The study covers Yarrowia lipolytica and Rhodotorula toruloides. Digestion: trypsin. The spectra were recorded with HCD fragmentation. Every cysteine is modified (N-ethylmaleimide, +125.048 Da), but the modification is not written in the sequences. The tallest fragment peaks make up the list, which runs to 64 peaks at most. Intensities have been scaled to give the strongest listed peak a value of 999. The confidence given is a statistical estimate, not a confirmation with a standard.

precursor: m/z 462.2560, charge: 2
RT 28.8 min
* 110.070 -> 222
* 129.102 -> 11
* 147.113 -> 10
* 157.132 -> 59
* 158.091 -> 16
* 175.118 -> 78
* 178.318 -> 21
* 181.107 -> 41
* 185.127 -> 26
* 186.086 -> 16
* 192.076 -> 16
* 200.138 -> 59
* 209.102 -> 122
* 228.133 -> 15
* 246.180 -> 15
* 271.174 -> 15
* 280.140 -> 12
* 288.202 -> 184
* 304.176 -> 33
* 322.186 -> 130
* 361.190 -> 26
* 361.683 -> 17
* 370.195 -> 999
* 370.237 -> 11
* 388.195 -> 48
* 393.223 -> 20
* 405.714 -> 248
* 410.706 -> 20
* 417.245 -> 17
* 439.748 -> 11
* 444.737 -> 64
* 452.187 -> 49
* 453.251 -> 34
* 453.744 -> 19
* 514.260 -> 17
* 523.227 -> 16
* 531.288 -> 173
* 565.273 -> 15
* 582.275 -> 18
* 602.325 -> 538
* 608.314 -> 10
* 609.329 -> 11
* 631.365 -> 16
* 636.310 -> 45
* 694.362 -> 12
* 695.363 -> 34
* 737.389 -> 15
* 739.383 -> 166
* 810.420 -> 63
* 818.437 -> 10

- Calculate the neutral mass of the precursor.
  From (m/z − 1.00728) × 2 we get 922.497 Da.

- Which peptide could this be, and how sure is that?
  LAHANEIR (very high)

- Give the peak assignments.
  H immonium at 110.070 | a2 at 157.132 | y1-NH3 at 158.091 | y1 at 175.118 | int AH-CO at 181.107 | b2 at 185.127 | int AN at 186.086 | int AH at 209.102 | y2-NH3 at 271.174 | int AHA at 280.140 | y2 at 288.202 | b3-H2O at 304.176 | b3 at 322.186 | y6-H2O++ at 361.190 | y6-NH3++ at 361.683 | y6++ at 370.195 | b4 at 393.223 | y7++ at 405.714 | y3 at 417.245 | int HANE at 452.187 | prec-H2O++ at 453.251 | prec-NH3++ at 453.744 | y4-NH3 at 514.260 | y4 at 531.288 | y5 at 602.325 | a6 at 608.314 | b6 at 636.310 | y6 at 739.383 | y7 at 810.420

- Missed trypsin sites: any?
  No.

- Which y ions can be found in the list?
  y1, y2, y3, y4, y5, y6 and y7.

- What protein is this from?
  U3 small nucleolar RNA-associated protein 10 (FGENESH: predicted gene_13.77, A0A0K3CT51, Rhodotorula toruloides), residues 510 to 517.